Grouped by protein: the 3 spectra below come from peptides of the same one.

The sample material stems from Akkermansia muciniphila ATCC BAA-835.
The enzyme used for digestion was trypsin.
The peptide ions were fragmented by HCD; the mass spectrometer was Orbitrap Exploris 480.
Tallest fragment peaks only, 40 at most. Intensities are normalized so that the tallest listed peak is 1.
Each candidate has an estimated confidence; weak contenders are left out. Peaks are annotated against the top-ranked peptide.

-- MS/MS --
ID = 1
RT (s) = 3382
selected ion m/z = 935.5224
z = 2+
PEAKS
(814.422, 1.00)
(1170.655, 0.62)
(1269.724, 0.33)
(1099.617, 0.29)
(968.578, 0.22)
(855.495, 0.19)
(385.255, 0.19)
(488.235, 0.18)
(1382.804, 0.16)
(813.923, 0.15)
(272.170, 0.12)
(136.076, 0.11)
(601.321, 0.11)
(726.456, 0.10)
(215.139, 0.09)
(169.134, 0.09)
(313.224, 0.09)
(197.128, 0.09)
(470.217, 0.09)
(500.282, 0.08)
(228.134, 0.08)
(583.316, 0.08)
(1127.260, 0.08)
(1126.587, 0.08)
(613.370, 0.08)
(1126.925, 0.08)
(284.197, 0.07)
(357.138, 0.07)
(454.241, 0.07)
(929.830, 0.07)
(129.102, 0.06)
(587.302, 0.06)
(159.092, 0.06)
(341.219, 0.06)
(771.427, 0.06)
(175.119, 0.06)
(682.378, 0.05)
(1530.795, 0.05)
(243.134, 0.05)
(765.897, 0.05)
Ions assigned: y1 at 175.119; b2-H2O at 197.128; b2 at 215.139; IE internal at 243.134; y2 at 272.170; ALV internal at 284.197; y3 at 385.255; b5 at 488.235; y4 at 500.282; b6-H2O at 583.316; b6 at 601.321; y5 at 613.370; b7-H2O at 682.378; y6 at 726.456; b8 at 771.427; y7 at 855.495; y8 at 968.578; y9 at 1099.617; b11-H2O at 1126.587; y10 at 1170.655; y11 at 1269.724; y12 at 1382.804
First choice: LTDSALVAMIEIIDLPR
Confidence: high, 99%

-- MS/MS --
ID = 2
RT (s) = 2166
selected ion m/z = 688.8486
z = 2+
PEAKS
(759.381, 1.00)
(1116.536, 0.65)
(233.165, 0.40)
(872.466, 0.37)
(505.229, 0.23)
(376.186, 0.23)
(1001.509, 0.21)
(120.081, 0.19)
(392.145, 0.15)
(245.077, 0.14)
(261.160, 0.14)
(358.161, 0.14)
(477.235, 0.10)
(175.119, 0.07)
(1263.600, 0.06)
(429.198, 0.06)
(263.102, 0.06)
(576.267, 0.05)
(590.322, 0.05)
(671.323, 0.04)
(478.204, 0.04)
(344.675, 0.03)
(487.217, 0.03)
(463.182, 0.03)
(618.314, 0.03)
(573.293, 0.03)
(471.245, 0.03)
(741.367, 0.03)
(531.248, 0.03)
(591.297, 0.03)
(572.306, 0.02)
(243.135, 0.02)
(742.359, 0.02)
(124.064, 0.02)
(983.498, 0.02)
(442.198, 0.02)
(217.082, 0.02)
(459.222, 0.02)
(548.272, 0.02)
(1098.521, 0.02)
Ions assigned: Imm-F at 120.081; y1 at 175.119; DE-CO internal at 217.082; a2 at 233.165; EI internal at 243.135; DE internal at 245.077; b2 at 261.160; FD internal at 263.102; y6 2+ at 344.675; DEI internal at 358.161; b3 at 376.186; FDE internal at 392.145; DEIA internal at 429.198; a4 at 477.235; y4 at 478.204; b4-H2O at 487.217; b4 at 505.229; a5 at 590.322; y5 at 591.297; b5 at 618.314; y6-NH3 at 671.323; y7-H2O at 741.367; y7-NH3 at 742.359; y7 at 759.381; y8 at 872.466; y9-H2O at 983.498; y9 at 1001.509; y10-H2O at 1098.521; y10 at 1116.536; y11 at 1263.600
First choice: LFDEIAPLCAER
Confidence: high, 99%

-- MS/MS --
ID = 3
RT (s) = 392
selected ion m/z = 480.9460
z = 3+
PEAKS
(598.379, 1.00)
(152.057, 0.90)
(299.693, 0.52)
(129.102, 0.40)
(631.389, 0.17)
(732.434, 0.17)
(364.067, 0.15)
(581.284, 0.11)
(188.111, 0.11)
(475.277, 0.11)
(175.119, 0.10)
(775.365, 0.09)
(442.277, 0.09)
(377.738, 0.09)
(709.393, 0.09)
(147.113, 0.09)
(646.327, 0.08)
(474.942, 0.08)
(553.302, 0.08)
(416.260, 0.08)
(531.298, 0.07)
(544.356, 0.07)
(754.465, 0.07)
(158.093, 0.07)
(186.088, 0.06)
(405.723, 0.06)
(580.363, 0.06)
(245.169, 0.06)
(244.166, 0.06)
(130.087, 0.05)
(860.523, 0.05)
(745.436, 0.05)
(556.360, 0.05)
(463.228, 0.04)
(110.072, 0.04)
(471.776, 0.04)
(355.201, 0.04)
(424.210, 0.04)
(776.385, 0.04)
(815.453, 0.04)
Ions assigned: Imm-H at 110.072; y1-NH3 at 158.093; y1 at 175.119; b6 2+ at 355.201; b7 2+ at 405.723; y3 at 416.260; p-H2O 3+ at 474.942; p-NH3 3+ at 475.277; y4 at 544.356; y5 at 631.389; b6 at 709.393; y6 at 732.434; y7 at 860.523
First choice: MRHGVKTSKLQR
Confidence: high, 99%

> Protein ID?
Large ribosomal subunit protein bL17 (rplQ, B2UL54).

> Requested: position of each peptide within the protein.
MRHGVKTSKLQR (1-12), LFDEIAPLCAER (79-90), LTDSALVAMIEIIDLPR (104-120).

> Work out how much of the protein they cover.
They cover 41 of 136 residues (30%).